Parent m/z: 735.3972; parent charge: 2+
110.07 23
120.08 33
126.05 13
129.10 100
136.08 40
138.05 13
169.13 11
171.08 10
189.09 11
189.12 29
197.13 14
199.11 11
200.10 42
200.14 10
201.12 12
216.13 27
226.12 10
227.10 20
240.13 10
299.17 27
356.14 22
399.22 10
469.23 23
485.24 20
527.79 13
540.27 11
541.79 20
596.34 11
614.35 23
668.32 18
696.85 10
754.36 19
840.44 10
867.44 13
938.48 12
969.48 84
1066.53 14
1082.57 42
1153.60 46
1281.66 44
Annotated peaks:
y2 189.12
b2 216.13
b6 614.35
b8 840.44
b9 969.48
b9^2+ 485.24
b10 1082.57
b10^2+ 541.79
b11 1153.60
b12 1281.66
y3-H2O 299.17
b2-NH3 199.11
b6-H2O 596.34
int(PEE) 356.14
int(PVTT) 399.22
int(PEEI) 469.23
int(PEEIA) 540.27
int(PEEIAQ) 668.32
Candidate sequences:
#1 SKPVTTPEEIAQVA | 0.99
PTMs: none | Protein: 60 kDa heat shock protein, mitochondrial (HSPD1, P10809) | Species: Homo sapiens

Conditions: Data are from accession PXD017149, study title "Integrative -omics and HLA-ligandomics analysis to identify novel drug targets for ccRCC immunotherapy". Species: Homo sapiens. Sample conditions: material: tumor tissue; clinical group: clear cell renal cell carcinoma; extract: HLA class II peptides (Tü39 and L243 immunoprecipitation). Enzyme field: none; sample not digested. Tandem mass spectra were obtained on LTQ Orbitrap by means of HCD fragmentation.